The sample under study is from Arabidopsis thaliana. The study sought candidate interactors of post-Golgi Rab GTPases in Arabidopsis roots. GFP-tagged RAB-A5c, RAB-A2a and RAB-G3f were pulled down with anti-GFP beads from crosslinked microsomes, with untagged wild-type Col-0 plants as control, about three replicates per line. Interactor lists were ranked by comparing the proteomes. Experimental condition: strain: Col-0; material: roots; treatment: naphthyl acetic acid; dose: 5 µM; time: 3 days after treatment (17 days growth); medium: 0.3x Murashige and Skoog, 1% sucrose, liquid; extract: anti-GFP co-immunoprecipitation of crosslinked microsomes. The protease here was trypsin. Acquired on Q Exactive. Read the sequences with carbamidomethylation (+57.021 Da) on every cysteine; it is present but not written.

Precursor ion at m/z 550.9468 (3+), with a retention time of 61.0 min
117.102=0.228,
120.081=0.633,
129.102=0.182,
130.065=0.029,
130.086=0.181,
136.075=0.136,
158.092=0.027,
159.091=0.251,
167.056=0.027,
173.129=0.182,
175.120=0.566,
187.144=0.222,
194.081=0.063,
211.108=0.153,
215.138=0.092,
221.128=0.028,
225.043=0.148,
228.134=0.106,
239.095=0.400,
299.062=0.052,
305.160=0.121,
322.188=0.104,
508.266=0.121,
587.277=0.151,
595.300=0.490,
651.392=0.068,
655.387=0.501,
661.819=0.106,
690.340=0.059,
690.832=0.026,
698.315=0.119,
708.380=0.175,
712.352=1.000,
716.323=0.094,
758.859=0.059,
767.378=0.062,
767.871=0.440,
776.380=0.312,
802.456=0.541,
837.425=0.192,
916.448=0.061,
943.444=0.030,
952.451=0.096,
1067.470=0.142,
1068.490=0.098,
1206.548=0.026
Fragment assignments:
m/z 712.352: y11++
m/z 120.081: Imm-F
m/z 175.120: y1
m/z 595.300: y4
m/z 767.871: y12-NH3++
m/z 776.380: y12++
m/z 159.091: Imm-W
m/z 837.425: y6
m/z 708.380: y5
m/z 211.108: b2-NH3
m/z 1067.470: y8
m/z 305.160: y2-NH3
m/z 508.266: y3
m/z 228.134: b2
m/z 661.819: y10++
m/z 322.188: y2
m/z 952.451: y7
m/z 767.378: y12-H2O++
m/z 943.444: b8
m/z 158.092: y1-NH3
m/z 1206.548: y9-NH3
Possible sequences:
1. VQTVRDDELSWFR: 0.99
Chemical formula: C73H111N21O23 | Calculated monoisotopic mass: 1649.8162 Da | Matched intensity: 58% | Backbone bonds with an ion: 11 of 12 | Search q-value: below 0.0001